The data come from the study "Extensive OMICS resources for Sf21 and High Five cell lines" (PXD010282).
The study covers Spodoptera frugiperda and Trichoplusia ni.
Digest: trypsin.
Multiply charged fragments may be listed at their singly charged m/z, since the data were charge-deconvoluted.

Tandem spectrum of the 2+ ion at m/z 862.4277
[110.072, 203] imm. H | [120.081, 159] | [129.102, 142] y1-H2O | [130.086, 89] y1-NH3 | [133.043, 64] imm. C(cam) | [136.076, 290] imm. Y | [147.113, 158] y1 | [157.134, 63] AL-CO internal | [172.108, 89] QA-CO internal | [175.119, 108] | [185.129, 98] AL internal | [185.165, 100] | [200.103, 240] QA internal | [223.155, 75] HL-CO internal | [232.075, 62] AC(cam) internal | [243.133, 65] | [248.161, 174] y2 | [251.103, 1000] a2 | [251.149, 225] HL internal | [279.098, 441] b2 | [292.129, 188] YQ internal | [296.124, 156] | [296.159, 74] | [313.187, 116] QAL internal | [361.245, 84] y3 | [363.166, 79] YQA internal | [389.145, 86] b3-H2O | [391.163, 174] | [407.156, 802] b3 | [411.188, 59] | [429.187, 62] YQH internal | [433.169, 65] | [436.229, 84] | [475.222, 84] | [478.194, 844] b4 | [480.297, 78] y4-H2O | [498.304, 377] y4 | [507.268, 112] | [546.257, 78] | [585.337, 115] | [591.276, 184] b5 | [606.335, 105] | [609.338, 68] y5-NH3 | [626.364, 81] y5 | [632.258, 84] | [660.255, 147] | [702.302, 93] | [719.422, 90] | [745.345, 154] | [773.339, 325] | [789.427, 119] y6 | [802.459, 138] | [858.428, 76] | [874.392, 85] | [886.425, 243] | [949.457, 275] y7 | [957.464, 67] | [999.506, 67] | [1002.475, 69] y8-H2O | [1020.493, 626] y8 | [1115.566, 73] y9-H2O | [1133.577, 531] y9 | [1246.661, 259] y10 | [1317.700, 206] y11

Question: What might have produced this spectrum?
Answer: DYQALLAC(cam)YQHLTK (high, 99%)

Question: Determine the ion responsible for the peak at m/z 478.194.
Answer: m/z 478.194, ion b4, the first 4 residues (DYQA), charge 1+.